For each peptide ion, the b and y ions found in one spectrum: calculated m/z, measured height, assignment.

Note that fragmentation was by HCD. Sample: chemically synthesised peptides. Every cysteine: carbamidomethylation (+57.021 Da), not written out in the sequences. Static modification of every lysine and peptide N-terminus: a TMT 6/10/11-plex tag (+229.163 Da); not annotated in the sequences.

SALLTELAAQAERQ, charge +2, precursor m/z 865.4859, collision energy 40
147.076 <0.42> [y1+]
303.178 <0.37> [y2+]
317.202 <0.62> [b1+]
388.239 <1.00> [b2+]
501.323 <0.90> [b3+]
503.257 <0.13> [y4+]
614.407 <0.48> [b4+]
631.316 <0.11> [y5+]
702.353 <0.10> [y6+]
715.455 <0.27> [b5+]
773.390 <0.21> [y7+]
792.451 <0.13> [b13++]
844.498 <0.65> [b6+]
886.474 <0.33> [y8+]
957.582 <0.28> [b7+]
1015.517 <0.13> [y9+]
1028.619 <0.23> [b8+]
1099.656 <0.15> [b9+]
1116.564 <0.30> [y10+]
1229.648 <0.24> [y11+]
1342.733 <0.13> [y12+]
1413.770 <0.10> [y13+]

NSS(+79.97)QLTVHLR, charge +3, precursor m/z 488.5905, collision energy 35
175.119 <0.29> [y1+]
213.135 <0.31> [y3++]
262.669 <0.13> [y4++]
288.203 <0.21> [y2+]
313.193 <0.18> [y5++]
344.213 <0.17> [b1+]
369.735 <0.03> [y6++]
425.262 <0.81> [y3+]
431.245 <0.09> [b2+]
524.330 <0.66> [y4+]
625.378 <1.00> [y5+]
726.302 <0.03> [b4+]
738.462 <0.16> [y6+]
839.386 <0.01> [b5+]

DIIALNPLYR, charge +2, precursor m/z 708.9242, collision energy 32
175.119 <0.59> [y1+]
338.182 <0.06> [y2+]
345.197 <0.82> [b1+]
458.281 <0.60> [b2+]
548.319 <0.23> [y4+]
571.365 <0.52> [b3+]
642.402 <0.48> [b4+]
662.362 <0.16> [y5+]
755.486 <0.51> [b5+]
775.446 <0.16> [y6+]
846.483 <0.52> [y7+]
869.529 <1.00> [b6+]
959.567 <0.64> [y8+]
966.582 <0.06> [b7+]
1072.651 <0.72> [y9+]
1079.666 <0.25> [b8+]

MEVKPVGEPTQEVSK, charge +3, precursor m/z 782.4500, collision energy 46
361.211 <0.30> [b1+]
376.276 <0.27> [y1+]
463.308 <0.51> [y2+]
473.793 <0.25> [b4++]
490.253 <1.00> [b2+]
522.320 <0.04> [b5++]
562.376 <0.24> [y3+]
571.854 <0.07> [b6++]
589.322 <0.35> [b3+]
600.365 <0.09> [b7++]
664.886 <0.10> [b8++]
691.419 <0.15> [y4+]
713.412 <0.03> [b9++]
763.936 <0.02> [b10++]
819.477 <0.08> [y5+]
827.966 <0.02> [b11++]
920.525 <0.06> [y6+]
946.580 <0.14> [b4+]
1017.578 <0.12> [y7+]
1043.632 <0.03> [b5+]
1146.620 <0.01> [y8+]
1199.722 <0.02> [b7+]
1203.642 <0.02> [y9+]
1328.765 <0.02> [b8+]
1399.763 <0.02> [y11+]

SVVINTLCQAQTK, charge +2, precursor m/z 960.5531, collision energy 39
317.202 <0.58> [b1+]
376.276 <0.38> [y1+]
416.271 <0.87> [b2+]
477.323 <0.35> [y2+]
515.339 <1.00> [b3+]
605.382 <0.27> [y3+]
628.423 <0.40> [b4+]
676.419 <0.25> [y4+]
742.466 <0.25> [b5+]
804.478 <0.10> [y5+]
843.514 <0.19> [b6+]
956.598 <0.10> [b7+]
964.508 <0.19> [y6+]
1077.592 <0.06> [y7+]
1116.628 <0.04> [b8+]
1178.640 <0.06> [y8+]
1244.687 <0.04> [b9+]
1292.683 <0.08> [y9+]
1315.724 <0.02> [b10+]
1405.767 <0.06> [y10+]
1504.835 <0.02> [y11+]

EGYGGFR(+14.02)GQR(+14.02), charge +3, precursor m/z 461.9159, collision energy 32
189.135 <0.80> [y1+]
272.669 <0.06> [y4++]
317.193 <0.06> [y2+]
359.213 <0.25> [b1+]
374.215 <1.00> [y3+]
403.225 <0.07> [y7++]
416.234 <0.67> [b2+]
505.766 <0.12> [b7++]
513.267 <0.70> [y9++]
534.277 <0.06> [b8++]
579.298 <0.36> [b3+]
598.307 <0.41> [b9++]
636.319 <0.30> [b4+]
693.341 <0.72> [b5+]
840.409 <0.20> [b6+]

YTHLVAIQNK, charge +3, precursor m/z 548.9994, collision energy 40
316.174 <0.89> [b3++]
372.716 <0.52> [b4++]
376.276 <0.68> [y1+]
393.234 <0.10> [b1+]
422.250 <0.18> [b5++]
457.768 <0.12> [b6++]
490.319 <0.39> [y2+]
494.281 <0.40> [b2+]
618.377 <0.36> [y3+]
631.340 <1.00> [b3+]
731.461 <0.16> [y4+]
744.424 <0.16> [b4+]
802.498 <0.21> [y5+]
843.493 <0.07> [b5+]
901.567 <0.07> [y6+]
914.530 <0.04> [b6+]

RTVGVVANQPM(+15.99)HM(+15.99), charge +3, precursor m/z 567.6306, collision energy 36
166.053 <0.13> [y1+]
193.639 <0.01> [b1++]
244.163 <0.02> [b2++]
303.112 <0.22> [y2+]
322.208 <0.04> [b4++]
371.742 <0.09> [b5++]
386.271 <0.01> [b1+]
421.276 <0.19> [b6++]
450.148 <0.02> [y3+]
456.795 <0.20> [b7++]
513.817 <0.38> [b8++]
547.200 <0.07> [y4+]
577.846 <1.00> [b9++]
586.387 <0.01> [b3+]
626.372 <0.16> [b10++]
643.409 <0.02> [b4+]
699.890 <0.17> [b11++]
742.477 <0.06> [b5+]
841.546 <0.04> [b6+]
912.583 <0.03> [b7+]
1026.626 <0.06> [b8+]
1154.684 <0.05> [b9+]

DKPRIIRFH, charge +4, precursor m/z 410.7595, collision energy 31
156.077 <0.55> [y1+]
303.145 <0.06> [y2+]
319.208 <0.43> [b4+++]
343.211 <0.04> [y5++]
345.197 <0.99> [b1+]
351.731 <0.46> [b2++]
356.903 <0.03> [b5+++]
394.597 <0.05> [b6+++]
400.258 <0.43> [b3++]
421.261 <0.07> [y6++]
432.614 <1.00> [y8+++]
446.631 <0.28> [b7+++]
469.788 <0.32> [y7++]
572.330 <0.07> [y4+]
685.414 <0.07> [y5+]

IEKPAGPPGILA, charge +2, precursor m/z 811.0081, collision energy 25
343.254 <0.04> [b1+]
470.297 <0.01> [y5+]
472.297 <0.04> [b2+]
527.837 <0.05> [b6++]
567.350 <0.12> [y6+]
576.363 <0.10> [b7++]
624.372 <0.05> [y7+]
653.400 <0.15> [b9++]
709.942 <0.96> [b10++]
766.484 <1.00> [b11++]
792.461 <0.10> [y9+]
829.555 <0.11> [b3+]
997.645 <0.04> [b5+]
1054.666 <0.08> [b6+]
1149.719 <0.03> [y10+]
1278.762 <0.03> [y11+]

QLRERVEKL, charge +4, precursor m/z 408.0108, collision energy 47
132.102 <0.19> [y1+]
304.857 <0.08> [b5+++]
314.211 <0.22> [b3++]
358.229 <1.00> [b1+]
359.239 <0.15> [y4++]
378.732 <0.18> [b4++]
380.894 <0.04> [b7+++]
437.290 <0.06> [y5++]
456.782 <0.04> [b5++]
471.313 <0.31> [b2+]
489.360 <0.32> [y2+]
501.811 <0.08> [y6++]
570.838 <0.20> [b7++]
618.402 <0.13> [y3+]
717.471 <0.04> [y4+]
756.457 <0.09> [b4+]

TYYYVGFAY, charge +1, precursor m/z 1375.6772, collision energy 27
331.218 <0.08> [b1+]
494.281 <0.20> [b2+]
556.277 <0.01> [y5+]
657.345 <0.50> [b3+]
820.408 <0.95> [b4+]
919.476 <1.00> [b5+]
976.498 <0.50> [b6+]
1123.566 <0.63> [b7+]
1194.603 <0.53> [b8+]